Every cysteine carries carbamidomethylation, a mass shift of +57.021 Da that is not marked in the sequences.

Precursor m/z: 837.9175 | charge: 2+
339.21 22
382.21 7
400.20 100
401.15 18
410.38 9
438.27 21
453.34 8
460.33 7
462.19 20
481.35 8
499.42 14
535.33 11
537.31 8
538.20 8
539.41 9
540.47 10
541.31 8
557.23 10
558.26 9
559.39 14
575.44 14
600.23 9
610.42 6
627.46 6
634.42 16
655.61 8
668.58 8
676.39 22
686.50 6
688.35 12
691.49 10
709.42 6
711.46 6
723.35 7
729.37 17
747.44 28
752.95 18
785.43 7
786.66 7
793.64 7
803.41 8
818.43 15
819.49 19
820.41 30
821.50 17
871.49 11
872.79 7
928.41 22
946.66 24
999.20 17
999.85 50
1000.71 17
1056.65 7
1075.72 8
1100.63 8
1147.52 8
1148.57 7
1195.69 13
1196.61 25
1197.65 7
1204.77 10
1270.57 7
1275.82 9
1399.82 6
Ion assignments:
| m/z | ion |
|---|---|
| 462.19 | y4 |
| 575.44 | y5 |
| 676.39 | y6 |
| 747.44 | y7 |
| 818.43 | y8 |
| 946.66 | y10 |
| 1075.72 | y11 |
| 1204.77 | y12 |
| 1275.82 | y13 |
| 723.35 | y15++ |
| 400.20 | b5 |
| 600.23 | b7 |
| 729.37 | b8 |
| 928.41 | b11 |
| 999.85 | b12 |
| 1100.63 | b13 |
| 1270.57 | b15 |
| 1399.82 | b16 |
| 557.23 | y5-H2O |
| 871.49 | y9-H2O |
| 382.21 | b5-H2O |
| 453.34 | b6-H2O |
| 711.46 | b8-H2O |
| 1195.69 | b14-H2O |
| 401.15 | b5 iso1 |
| 1000.71 | b12 iso1 |
Best hit: ASAVAAEEGAAATLGETR 0.99
Modified residues: none; Chemical formula: C68H115N21O28; Calculated monoisotopic mass: 1673.8220 Da; Explained intensity: 52%; Bond coverage: 12 of 17; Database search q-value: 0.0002; Protein: Efflux transporter, HAE1 family, outer membrane efflux protein (MXAN_5030, Q1D2D8); Location: 151-168; Order not fixed by the main ion series: A1-A3, V4-A5, G9-A10, T17-R18

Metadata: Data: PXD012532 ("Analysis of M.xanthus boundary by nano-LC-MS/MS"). The sample analysed here came from Myxococcus xanthus DK 1622. Proteomics of Myxococcus xanthus colony boundaries formed between wild-type DK1622 and the incompatible immunity mutant ΔMXAN_0049 on agar plates. Cells from the boundary zone are compared with cells from non-boundary interaction zones (DK1622 against DK1622 and ΔMXAN_0049 against ΔMXAN_0049), with three biological replicates each. Protein cleavage by trypsin. Instrument: LTQ Orbitrap Velos; fragmentation: CID. Fragments were measured at unit resolution, so match them within 0.5 m/z.